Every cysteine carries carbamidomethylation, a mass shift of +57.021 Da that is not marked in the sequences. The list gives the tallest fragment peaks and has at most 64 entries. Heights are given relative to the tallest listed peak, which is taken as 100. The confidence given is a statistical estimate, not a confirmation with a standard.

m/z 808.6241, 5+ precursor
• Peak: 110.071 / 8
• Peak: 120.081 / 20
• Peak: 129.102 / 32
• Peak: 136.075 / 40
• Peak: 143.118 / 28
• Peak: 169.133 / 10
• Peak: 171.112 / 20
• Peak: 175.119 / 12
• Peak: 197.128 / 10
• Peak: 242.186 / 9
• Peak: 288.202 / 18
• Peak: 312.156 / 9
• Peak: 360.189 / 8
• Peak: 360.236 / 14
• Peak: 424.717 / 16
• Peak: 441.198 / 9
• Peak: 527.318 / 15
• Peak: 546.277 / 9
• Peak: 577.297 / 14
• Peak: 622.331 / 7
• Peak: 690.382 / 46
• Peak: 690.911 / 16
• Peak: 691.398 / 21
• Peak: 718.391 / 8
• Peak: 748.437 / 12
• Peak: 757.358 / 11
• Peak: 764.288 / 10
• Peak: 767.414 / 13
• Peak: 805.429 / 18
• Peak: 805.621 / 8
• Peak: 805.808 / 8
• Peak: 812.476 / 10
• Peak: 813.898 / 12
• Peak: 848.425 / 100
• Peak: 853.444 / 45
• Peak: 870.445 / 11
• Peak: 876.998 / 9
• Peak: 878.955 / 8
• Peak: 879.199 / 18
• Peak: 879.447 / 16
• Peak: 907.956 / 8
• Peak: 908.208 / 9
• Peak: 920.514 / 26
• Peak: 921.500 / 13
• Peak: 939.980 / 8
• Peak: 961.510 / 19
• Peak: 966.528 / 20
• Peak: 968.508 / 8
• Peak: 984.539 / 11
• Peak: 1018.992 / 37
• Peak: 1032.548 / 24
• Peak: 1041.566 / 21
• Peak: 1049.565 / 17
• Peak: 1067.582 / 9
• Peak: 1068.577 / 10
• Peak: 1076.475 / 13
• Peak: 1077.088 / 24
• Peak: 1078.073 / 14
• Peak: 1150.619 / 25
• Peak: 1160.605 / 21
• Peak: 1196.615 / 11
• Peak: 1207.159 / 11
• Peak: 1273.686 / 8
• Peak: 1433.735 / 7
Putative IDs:
1) AVLKDPNDHTVCYLLFANQSEKDILLRPELEELR (99%)
Mods: only the fixed ones
Monoisotopic mass: 4038.0885 Da
Share of listed intensity explained: 44%
Bonds covered: 17 of 33
Species: Mus musculus
Measured neutral mass: 4038.084 Da
Order taken from the database: A1-V2, L3-D5, P6-D8, H9-T10, V11-Y13, A17-N18, R27-E32
Peak annotations:
y1+: 175.12
y2+: 288.20
y8+: 1041.57
y11++: 690.91
y12++: 748.44
y13++: 812.48
y14++: 877.00
y15++: 920.51
y16++: 984.54
y18++: 1077.09
y18+++: 718.39
y19++: 1150.62
y19+++: 767.41
y20++: 1207.16
b2+: 171.11
b5+: 527.32
b8+: 853.44
b10++: 546.28
b13++: 757.36
b14++: 813.90
b15++: 870.45
y17-H2O++: 1032.55
y18-NH3++: 1068.58
a2+: 143.12
int(LK): 242.19
immonium H: 110.07
immonium F: 120.08
immonium Y: 136.08

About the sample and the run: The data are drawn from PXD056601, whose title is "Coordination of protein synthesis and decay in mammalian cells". This sample is of Mus musculus origin. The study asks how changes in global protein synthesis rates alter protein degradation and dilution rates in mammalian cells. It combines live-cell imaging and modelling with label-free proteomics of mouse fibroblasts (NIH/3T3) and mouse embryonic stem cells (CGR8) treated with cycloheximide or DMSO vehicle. Protease used: trypsin. Instrument = Orbitrap Exploris 480; fragmentation = HCD.